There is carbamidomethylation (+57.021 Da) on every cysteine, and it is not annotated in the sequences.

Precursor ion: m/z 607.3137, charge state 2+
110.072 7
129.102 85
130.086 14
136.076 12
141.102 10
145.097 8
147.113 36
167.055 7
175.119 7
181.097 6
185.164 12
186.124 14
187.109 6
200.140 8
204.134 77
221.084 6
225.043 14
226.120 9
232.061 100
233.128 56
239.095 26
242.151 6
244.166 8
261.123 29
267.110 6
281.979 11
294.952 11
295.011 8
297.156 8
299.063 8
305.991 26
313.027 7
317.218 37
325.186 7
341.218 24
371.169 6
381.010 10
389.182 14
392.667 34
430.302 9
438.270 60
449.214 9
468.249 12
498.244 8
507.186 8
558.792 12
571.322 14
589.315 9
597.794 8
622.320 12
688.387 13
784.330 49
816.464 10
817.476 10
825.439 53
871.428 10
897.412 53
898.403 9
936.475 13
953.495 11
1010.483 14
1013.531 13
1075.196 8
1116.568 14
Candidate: PYQHEEIIGK - 99%
Molecular formula: C55H84N14O17
Calculated monoisotopic mass: 1212.6139 Da
Share of listed intensity explained: 55%
Cleavages seen: 8 of 9
Source protein: Zinc finger protein 618 (ZNF618, Q5T7W0)
Position in protein: 819-828
Taxon: Homo sapiens
Measured neutral mass: 1212.613 Da
Order not shown by the fragments: none
Ion assignments:
ion	m/z
y1+	147.11
y2+	204.13
y3+	317.22
y4+	430.30
y6+	688.39
y7+	825.44
y9+	1116.57
y9++	558.79
b2+	261.12
b3+	389.18
b6+	784.33
b6++	392.67
b7+	897.41
b7++	449.21
y1-H2O+	129.10
y1-NH3+	130.09
y2-H2O+	186.12
y2-NH3+	187.11
y8-NH3+	936.48
y8-H2O++	468.25
b3-H2O+	371.17
a2+	233.13
int. HE	267.11
imm(H)	110.07
imm(Y)	136.08

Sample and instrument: The specimen is from Homo sapiens. Precursor fragmentation: HCD.